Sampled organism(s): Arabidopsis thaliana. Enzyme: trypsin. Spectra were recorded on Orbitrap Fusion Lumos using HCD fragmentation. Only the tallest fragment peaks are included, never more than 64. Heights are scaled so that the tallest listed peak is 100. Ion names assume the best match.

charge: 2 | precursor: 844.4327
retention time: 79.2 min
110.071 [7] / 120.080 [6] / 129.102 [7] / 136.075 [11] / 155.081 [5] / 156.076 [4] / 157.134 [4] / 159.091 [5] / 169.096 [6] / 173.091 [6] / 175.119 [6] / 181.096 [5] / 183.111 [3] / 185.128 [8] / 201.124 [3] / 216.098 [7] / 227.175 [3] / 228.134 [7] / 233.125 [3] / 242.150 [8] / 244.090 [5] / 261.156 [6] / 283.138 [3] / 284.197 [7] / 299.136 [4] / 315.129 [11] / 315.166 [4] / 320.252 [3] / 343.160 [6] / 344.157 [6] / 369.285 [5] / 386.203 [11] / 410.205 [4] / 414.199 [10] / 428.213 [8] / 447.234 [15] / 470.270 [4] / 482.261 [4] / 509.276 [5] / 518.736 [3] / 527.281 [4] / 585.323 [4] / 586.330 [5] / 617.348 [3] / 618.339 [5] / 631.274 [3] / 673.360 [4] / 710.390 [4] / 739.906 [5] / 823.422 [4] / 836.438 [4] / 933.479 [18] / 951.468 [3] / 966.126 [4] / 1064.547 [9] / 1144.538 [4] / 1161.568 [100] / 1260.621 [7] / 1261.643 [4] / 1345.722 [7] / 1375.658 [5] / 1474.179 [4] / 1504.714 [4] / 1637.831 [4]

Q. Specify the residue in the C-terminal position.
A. The residue is arginine (R).

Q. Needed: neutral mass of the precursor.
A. Applying (m/z − 1.00728) × 2 yields 1686.851 Da.

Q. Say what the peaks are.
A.
175.119  y1
673.360  y6
933.479  y8
1161.568  y10
1375.658  y12
185.128  b2
242.150  b3
428.213  b5
527.281  b6
1144.538  y10-NH3
410.205  b5-H2O
509.276  b6-H2O
157.134  a2
228.134  internal NL
244.090  internal GAD
315.129  internal AGAD
343.160  internal GADV
136.075  Y immonium

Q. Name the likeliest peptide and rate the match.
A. IAGADVPMPYAANLER
Probability correct: 90%

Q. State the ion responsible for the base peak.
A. The ion y10 gives the peak at m/z 1161.568; it corresponds to the last 10 residues (PMPYAANLER), charge 1+.

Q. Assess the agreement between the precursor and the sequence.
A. Theoretical m/z = 844.4272, thus error = +6.5 ppm.

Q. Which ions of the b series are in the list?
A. b2, b3, b5 and b6.

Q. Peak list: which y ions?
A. y1, y6, y8, y10 and y12.